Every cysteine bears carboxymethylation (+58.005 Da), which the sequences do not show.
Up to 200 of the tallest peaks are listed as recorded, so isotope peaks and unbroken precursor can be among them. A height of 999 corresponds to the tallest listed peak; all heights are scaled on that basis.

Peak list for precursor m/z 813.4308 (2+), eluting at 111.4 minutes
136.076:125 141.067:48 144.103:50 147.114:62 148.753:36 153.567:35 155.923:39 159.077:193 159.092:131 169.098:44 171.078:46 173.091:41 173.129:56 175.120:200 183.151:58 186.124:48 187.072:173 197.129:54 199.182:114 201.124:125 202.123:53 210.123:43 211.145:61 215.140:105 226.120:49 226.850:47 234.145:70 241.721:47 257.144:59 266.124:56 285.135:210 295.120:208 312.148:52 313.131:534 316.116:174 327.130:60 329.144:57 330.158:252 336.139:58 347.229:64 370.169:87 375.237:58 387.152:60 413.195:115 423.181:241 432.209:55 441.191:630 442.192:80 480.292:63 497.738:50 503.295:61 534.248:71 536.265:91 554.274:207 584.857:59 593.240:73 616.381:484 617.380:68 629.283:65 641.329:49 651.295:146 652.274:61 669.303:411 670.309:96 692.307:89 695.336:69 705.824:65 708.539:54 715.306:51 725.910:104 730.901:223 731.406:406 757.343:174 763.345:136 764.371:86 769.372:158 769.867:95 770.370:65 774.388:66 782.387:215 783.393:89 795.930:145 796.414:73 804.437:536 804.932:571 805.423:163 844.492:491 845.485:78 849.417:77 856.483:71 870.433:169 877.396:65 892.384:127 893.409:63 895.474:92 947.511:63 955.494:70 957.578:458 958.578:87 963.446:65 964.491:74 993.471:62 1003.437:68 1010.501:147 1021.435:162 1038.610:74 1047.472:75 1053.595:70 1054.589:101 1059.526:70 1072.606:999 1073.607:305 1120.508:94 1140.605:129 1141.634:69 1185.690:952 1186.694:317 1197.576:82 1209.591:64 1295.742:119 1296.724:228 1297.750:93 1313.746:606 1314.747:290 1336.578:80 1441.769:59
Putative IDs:
1) [+27.9949]-FHQLDIIDLQSIR [fair]
Peak identities: y1 = 175.120, y3 = 375.237, y4 = 503.295, y5 = 616.381, y6 = 731.406, y7 = 844.492, y8 = 957.578, y9 = 1072.606, y10 = 1185.690, y11 = 1313.746, y12++ = 725.910, b2 = 313.131, b3 = 441.191, b4 = 554.274, b5 = 669.303, b6 = 782.387, b7 = 895.474, b8 = 1010.501, y9-H2O = 1054.589, y11-H2O = 1295.742, y11-NH3 = 1296.724, b2-H2O = 295.120, b3-H2O = 423.181, b4-H2O = 536.265, b5-H2O = 651.295, b5-NH3 = 652.274, b6-H2O = 764.371, b8-NH3 = 993.471, a2 = 285.135, a3 = 413.195, precursor-H2O++ = 804.437, internal-SI-CO = 173.129, internal-SI = 201.124, internal-HQ = 266.124, b3 isotope = 442.192, y5 isotope = 617.380, b5 isotope = 670.309, b6 isotope = 783.393, precursor-H2O++ isotope = 804.932, y8 isotope = 958.578, y9 isotope = 1073.607, y10 isotope = 1186.694, y11 isotope = 1314.747

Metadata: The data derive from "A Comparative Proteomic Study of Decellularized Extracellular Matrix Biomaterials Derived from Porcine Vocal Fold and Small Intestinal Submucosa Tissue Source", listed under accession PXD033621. The sample analysed here came from Sus scrofa. Experimental condition: material: vocal fold; treatment: decellularized. Protein cleavage by trypsin. Source instrument: Orbitrap Fusion.